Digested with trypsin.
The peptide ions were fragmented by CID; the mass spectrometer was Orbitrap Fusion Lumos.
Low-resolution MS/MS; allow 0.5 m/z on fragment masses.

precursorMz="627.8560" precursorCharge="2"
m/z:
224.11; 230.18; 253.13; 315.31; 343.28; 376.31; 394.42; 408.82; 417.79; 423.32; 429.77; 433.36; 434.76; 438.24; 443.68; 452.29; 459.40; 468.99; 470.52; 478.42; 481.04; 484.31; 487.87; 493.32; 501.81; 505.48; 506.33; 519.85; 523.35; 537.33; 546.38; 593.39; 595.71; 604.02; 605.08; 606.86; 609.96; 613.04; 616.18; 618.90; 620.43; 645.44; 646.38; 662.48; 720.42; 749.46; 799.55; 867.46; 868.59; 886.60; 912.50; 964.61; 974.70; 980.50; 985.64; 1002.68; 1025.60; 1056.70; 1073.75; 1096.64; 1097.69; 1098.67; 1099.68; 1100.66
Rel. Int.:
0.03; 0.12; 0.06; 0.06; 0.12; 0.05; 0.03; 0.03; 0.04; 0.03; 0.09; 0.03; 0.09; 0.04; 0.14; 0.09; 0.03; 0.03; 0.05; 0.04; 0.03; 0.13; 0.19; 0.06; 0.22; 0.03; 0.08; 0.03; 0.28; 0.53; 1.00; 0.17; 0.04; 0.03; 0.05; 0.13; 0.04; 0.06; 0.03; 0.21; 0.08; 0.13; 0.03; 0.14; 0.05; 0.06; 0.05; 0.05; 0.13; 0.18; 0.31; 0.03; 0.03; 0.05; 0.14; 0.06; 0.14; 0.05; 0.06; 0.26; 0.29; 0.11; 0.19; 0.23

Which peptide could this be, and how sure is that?
[+229.1629]-LYRPGSVAY 99%

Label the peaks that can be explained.
y2 at 253.13; a1 at 315.31; b1 at 343.28; b6++ at 452.29; b7++ at 501.81; b2 at 506.33; b8++ at 537.33; y6 at 593.39; precursor-H2O++ at 618.90; b3-NH3 at 645.44; b3-NH3 13C at 646.38; b3 at 662.48; y7 at 749.46; b5-NH3 at 799.55; b6-NH3 at 886.60; y8 at 912.50; a7 at 974.70; b7-NH3 at 985.64; b7 at 1002.68; b8-NH3 at 1056.70; b8 at 1073.75

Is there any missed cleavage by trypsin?
Missed sites: 0.

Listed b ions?
b1, b2, b3, b6, b7 and b8.

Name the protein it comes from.
ATP-citrate synthase (ACLY, P53396), residues 651 to 659.

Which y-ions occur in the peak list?
y2, y6, y7 and y8.